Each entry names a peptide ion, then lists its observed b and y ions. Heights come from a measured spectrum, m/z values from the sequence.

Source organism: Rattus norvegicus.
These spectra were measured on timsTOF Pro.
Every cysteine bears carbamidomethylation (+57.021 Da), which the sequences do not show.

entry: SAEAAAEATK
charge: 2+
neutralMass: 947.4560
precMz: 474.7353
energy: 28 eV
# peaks
> mz = 248.160, i = 19, assignment = y(2)
> mz = 288.119, i = 15, assignment = b(3)
> mz = 319.198, i = 15, assignment = y(3)
> mz = 359.156, i = 13, assignment = b(4)
> mz = 448.240, i = 23, assignment = y(4)
> mz = 519.277, i = 29, assignment = y(5)
> mz = 590.314, i = 37, assignment = y(6)
> mz = 661.352, i = 100, assignment = y(7)
> mz = 790.394, i = 81, assignment = y(8)
> mz = 861.431, i = 3, assignment = y(9)

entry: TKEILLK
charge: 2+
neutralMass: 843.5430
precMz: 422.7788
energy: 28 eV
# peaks
> mz = 260.197, i = 51, assignment = y(2)
> mz = 359.193, i = 100, assignment = b(3)
> mz = 373.281, i = 71, assignment = y(3)
> mz = 472.277, i = 37, assignment = b(4)
> mz = 486.365, i = 80, assignment = y(4)
> mz = 585.361, i = 79, assignment = b(5)
> mz = 615.408, i = 76, assignment = y(5)
> mz = 743.503, i = 52, assignment = y(6)

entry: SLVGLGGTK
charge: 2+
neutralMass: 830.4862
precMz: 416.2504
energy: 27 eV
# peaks
> mz = 248.160, i = 31, assignment = y(2)
> mz = 305.182, i = 28, assignment = y(3)
> mz = 357.213, i = 21, assignment = b(4)
> mz = 362.203, i = 60, assignment = y(4)
> mz = 475.287, i = 26, assignment = y(5)
> mz = 532.309, i = 100, assignment = y(6)
> mz = 631.377, i = 50, assignment = y(7)
> mz = 744.461, i = 19, assignment = y(8)

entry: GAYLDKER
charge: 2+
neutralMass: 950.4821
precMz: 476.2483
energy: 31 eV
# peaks
> mz = 292.129, i = 18, assignment = b(3)
> mz = 304.162, i = 11, assignment = y(2)
> mz = 432.257, i = 35, assignment = y(3)
> mz = 547.283, i = 100, assignment = y(4)
> mz = 660.367, i = 72, assignment = y(5)
> mz = 823.431, i = 32, assignment = y(6)
> mz = 894.468, i = 10, assignment = y(7)

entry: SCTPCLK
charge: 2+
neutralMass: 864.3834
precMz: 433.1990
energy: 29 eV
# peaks
> mz = 248.070, i = 23, assignment = b(2)
> mz = 260.197, i = 35, assignment = y(2)
> mz = 349.118, i = 27, assignment = b(3)
> mz = 420.228, i = 42, assignment = y(3)
> mz = 517.280, i = 100, assignment = y(4)
> mz = 606.201, i = 3, assignment = b(5)
> mz = 618.328, i = 22, assignment = y(5)
> mz = 778.359, i = 32, assignment = y(6)

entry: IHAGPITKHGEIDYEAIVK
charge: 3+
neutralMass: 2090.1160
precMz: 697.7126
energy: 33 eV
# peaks
> mz = 251.150, i = 45, assignment = b(2)
> mz = 322.187, i = 20, assignment = b(3)
> mz = 359.265, i = 29, assignment = y(3)
> mz = 379.209, i = 55, assignment = b(4)
> mz = 430.302, i = 14, assignment = y(4)
> mz = 478.277, i = 53, assignment = b(9)^2+
> mz = 571.309, i = 53, assignment = b(11)^2+
> mz = 589.346, i = 52, assignment = b(6)
> mz = 637.325, i = 51, assignment = y(11)^2+
> mz = 685.365, i = 16, assignment = b(13)^2+
> mz = 690.393, i = 10, assignment = b(7)
> mz = 722.408, i = 21, assignment = y(6)
> mz = 818.488, i = 27, assignment = b(8)
> mz = 831.418, i = 45, assignment = b(15)^2+
> mz = 837.435, i = 55, assignment = y(7)
> mz = 856.965, i = 49, assignment = y(15)^2+
> mz = 866.936, i = 46, assignment = b(16)^2+
> mz = 885.475, i = 100, assignment = y(16)^2+
> mz = 920.994, i = 71, assignment = y(17)^2+
> mz = 923.478, i = 35, assignment = b(17)^2+
> mz = 973.013, i = 69, assignment = b(18)^2+
> mz = 1079.562, i = 18, assignment = y(9)
> mz = 1136.583, i = 15, assignment = y(10)
> mz = 1273.642, i = 23, assignment = y(11)

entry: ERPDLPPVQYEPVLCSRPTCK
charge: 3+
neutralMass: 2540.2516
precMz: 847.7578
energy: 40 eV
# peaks
> mz = 505.244, i = 28, assignment = y(4)
> mz = 598.309, i = 100, assignment = b(10)^2+
> mz = 609.310, i = 6, assignment = y(10)^2+
> mz = 611.315, i = 17, assignment = b(5)
> mz = 662.830, i = 7, assignment = b(11)^2+
> mz = 760.891, i = 57, assignment = b(13)^2+
> mz = 817.433, i = 73, assignment = b(14)^2+
> mz = 904.489, i = 20, assignment = b(8)
> mz = 908.408, i = 48, assignment = y(7)
> mz = 965.979, i = 75, assignment = y(16)^2+
> mz = 1021.492, i = 29, assignment = y(8)
> mz = 1032.547, i = 31, assignment = b(9)
> mz = 1128.561, i = 41, assignment = y(19)^2+
> mz = 1195.611, i = 35, assignment = b(10)
> mz = 1217.613, i = 42, assignment = y(10)
> mz = 1346.656, i = 8, assignment = y(11)
> mz = 1509.719, i = 24, assignment = y(12)

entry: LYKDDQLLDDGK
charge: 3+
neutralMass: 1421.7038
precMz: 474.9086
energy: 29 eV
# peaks
> mz = 319.161, i = 100, assignment = y(3)
> mz = 405.250, i = 23, assignment = b(3)
> mz = 434.188, i = 89, assignment = y(4)
> mz = 520.277, i = 40, assignment = b(4)
> mz = 547.272, i = 44, assignment = y(5)
> mz = 573.786, i = 42, assignment = y(10)^2+
> mz = 635.304, i = 55, assignment = b(5)
> mz = 655.317, i = 32, assignment = y(11)^2+
> mz = 660.356, i = 47, assignment = y(6)
> mz = 763.362, i = 40, assignment = b(6)
> mz = 788.415, i = 32, assignment = y(7)
> mz = 876.446, i = 25, assignment = b(7)
> mz = 1018.469, i = 42, assignment = y(9)

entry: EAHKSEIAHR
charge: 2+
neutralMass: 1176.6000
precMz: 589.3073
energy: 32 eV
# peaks
> mz = 312.178, i = 16, assignment = y(2)
> mz = 338.146, i = 21, assignment = b(3)
> mz = 383.215, i = 21, assignment = y(3)
> mz = 466.241, i = 38, assignment = b(4)
> mz = 496.299, i = 9, assignment = y(4)
> mz = 553.273, i = 14, assignment = b(5)
> mz = 625.342, i = 22, assignment = y(5)
> mz = 682.315, i = 18, assignment = b(6)
> mz = 712.374, i = 100, assignment = y(6)
> mz = 795.400, i = 12, assignment = b(7)
> mz = 840.469, i = 39, assignment = y(7)
> mz = 866.437, i = 14, assignment = b(8)
> mz = 1003.496, i = 11, assignment = b(9)

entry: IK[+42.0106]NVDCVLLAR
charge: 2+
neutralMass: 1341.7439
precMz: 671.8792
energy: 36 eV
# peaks
> mz = 246.156, i = 55, assignment = y(2)
> mz = 284.197, i = 63, assignment = b(2)
> mz = 359.240, i = 28, assignment = y(3)
> mz = 398.240, i = 69, assignment = b(3)
> mz = 472.324, i = 62, assignment = y(4)
> mz = 497.308, i = 57, assignment = b(4)
> mz = 571.393, i = 18, assignment = y(5)
> mz = 612.335, i = 5, assignment = b(5)
> mz = 731.423, i = 47, assignment = y(6)
> mz = 772.366, i = 23, assignment = b(6)
> mz = 846.450, i = 100, assignment = y(7)
> mz = 871.434, i = 35, assignment = b(7)
> mz = 945.519, i = 56, assignment = y(8)
> mz = 984.518, i = 25, assignment = b(8)
> mz = 1059.562, i = 76, assignment = y(9)
> mz = 1097.602, i = 31, assignment = b(9)
> mz = 1229.667, i = 32, assignment = y(10)

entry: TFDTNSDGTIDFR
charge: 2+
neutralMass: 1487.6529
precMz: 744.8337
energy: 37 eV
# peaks
> mz = 322.187, i = 59, assignment = y(2)
> mz = 364.150, i = 52, assignment = b(3)
> mz = 437.214, i = 63, assignment = y(3)
> mz = 465.198, i = 100, assignment = b(4)
> mz = 550.298, i = 24, assignment = y(4)
> mz = 666.273, i = 51, assignment = b(6)
> mz = 708.367, i = 95, assignment = y(6)
> mz = 823.394, i = 69, assignment = y(7)
> mz = 838.321, i = 58, assignment = b(8)
> mz = 910.427, i = 35, assignment = y(8)
> mz = 1024.469, i = 37, assignment = y(9)
> mz = 1125.517, i = 30, assignment = y(10)
> mz = 1167.480, i = 49, assignment = b(11)
> mz = 1240.544, i = 47, assignment = y(11)

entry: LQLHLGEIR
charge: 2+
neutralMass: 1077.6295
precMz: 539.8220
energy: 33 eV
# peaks
> mz = 242.150, i = 40, assignment = b(2)
> mz = 288.203, i = 71, assignment = y(2)
> mz = 355.234, i = 32, assignment = b(3)
> mz = 492.293, i = 50, assignment = b(4)
> mz = 587.351, i = 55, assignment = y(5)
> mz = 724.410, i = 100, assignment = y(6)
> mz = 791.441, i = 37, assignment = b(7)
> mz = 837.494, i = 6, assignment = y(7)
> mz = 965.553, i = 50, assignment = y(8)

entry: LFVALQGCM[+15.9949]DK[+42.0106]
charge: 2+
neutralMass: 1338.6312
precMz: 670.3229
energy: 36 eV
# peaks
> mz = 304.150, i = 100, assignment = y(2)
> mz = 360.228, i = 29, assignment = b(3)
> mz = 431.265, i = 30, assignment = b(4)
> mz = 451.186, i = 29, assignment = y(3)
> mz = 544.349, i = 62, assignment = b(5)
> mz = 611.216, i = 44, assignment = y(4)
> mz = 668.238, i = 24, assignment = y(5)
> mz = 672.408, i = 27, assignment = b(6)
> mz = 796.296, i = 39, assignment = y(6)
> mz = 909.380, i = 27, assignment = y(7)
> mz = 980.418, i = 12, assignment = y(8)
> mz = 1079.486, i = 33, assignment = y(9)
> mz = 1151.522, i = 8, assignment = b(10)